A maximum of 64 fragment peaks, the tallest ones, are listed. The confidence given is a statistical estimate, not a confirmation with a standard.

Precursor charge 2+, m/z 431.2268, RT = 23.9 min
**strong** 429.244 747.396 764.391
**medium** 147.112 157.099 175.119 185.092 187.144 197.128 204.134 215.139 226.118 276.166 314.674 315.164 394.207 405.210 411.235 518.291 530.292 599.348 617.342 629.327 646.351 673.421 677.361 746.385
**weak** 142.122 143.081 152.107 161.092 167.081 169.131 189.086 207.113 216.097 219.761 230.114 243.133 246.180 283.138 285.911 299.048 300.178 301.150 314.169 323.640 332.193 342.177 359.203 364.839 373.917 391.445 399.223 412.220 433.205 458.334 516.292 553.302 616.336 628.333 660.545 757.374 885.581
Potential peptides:
1. PSFTPQGK - 0.99
Modifications: none; Theoretical neutral mass: 860.4392 Da; Precursor error: -0.2 ppm; Matched intensity: 50%
Fragment ions: y1 = 147.112 | y2 = 204.134 | y3 = 332.193 | y4 = 429.244 | y5 = 530.292 | y6 = 677.361 | y7 = 764.391 | b2 = 185.092 | b4 = 433.205 | y3-NH3 = 315.164 | y4-H2O = 411.235 | y4-NH3 = 412.220 | y7-H2O = 746.385 | b2-H2O = 167.081 | a2 = 157.099 | a4 = 405.210 | int. PQ = 226.118 | int. PQG = 283.138

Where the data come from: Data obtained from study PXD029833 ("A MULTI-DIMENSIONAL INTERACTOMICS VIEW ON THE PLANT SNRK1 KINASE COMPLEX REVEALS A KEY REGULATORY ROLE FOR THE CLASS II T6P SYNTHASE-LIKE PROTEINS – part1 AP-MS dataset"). Species: Arabidopsis thaliana. Peptides were produced with trypsin as the protease.